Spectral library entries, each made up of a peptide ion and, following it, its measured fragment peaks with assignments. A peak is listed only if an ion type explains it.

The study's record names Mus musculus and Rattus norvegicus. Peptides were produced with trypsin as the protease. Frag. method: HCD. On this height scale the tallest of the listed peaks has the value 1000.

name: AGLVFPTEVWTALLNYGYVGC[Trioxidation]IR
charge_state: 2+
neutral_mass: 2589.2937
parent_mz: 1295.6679
ions:
  157.109: 13  # y1-H2O
  158.093: 29  # y1-NH3
  175.120: 1000  # y1
  199.108: 10  # internal PT
  242.151: 70  # b3
  270.183: 15  # internal GLV
  271.178: 11  # y2-NH3
  288.204: 396  # y2
  310.142: 17  # internal PTE-H2O
  313.225: 33  # a4
  328.151: 28  # internal PTE
  341.220: 33  # b4
  344.198: 26  # internal VFP
  427.221: 55  # internal PTEV
  439.199: 32  # y3
  460.294: 26  # a5
  475.221: 10  # internal FPTE
  488.290: 17  # b5
  496.221: 45  # y4
  595.286: 32  # y5
  613.305: 16  # internal PTEVW
  714.348: 11  # internal PTEVWT
  758.360: 16  # y6
  914.497: 20  # b9
  978.439: 13  # y8
Certainty: 90%

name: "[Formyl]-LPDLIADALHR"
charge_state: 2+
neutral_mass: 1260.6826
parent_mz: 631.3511
ions:
  110.072: 44  # imm. H
  157.134: 24  # internal IA-CO
  158.093: 31  # y1-NH3
  175.120: 222  # y1
  185.093: 49  # internal PD-CO
  185.129: 24  # internal IA
  199.181: 41  # internal LI-CO
  213.088: 638  # internal PD
  227.176: 18  # internal LI
  239.140: 248  # b2
  295.154: 29  # y2-NH3
  312.180: 102  # y2
  326.172: 283  # a3
  354.167: 916  # b3
  425.266: 50  # y3
  439.256: 156  # a4
  454.773: 31  # y8(2+)
  467.252: 324  # b4
  479.274: 21  # y4-NH3
  496.300: 423  # y4
  560.811: 64  # y10(2+)
  580.335: 60  # b5
  611.328: 256  # y5
  664.350: 20  # y6-H2O
  665.340: 46  # y6-NH3
  682.366: 1000  # y6
  778.424: 25  # y7-NH3
  795.450: 741  # y7
  908.532: 150  # y8
  1023.565: 184  # y9
Certainty: 90%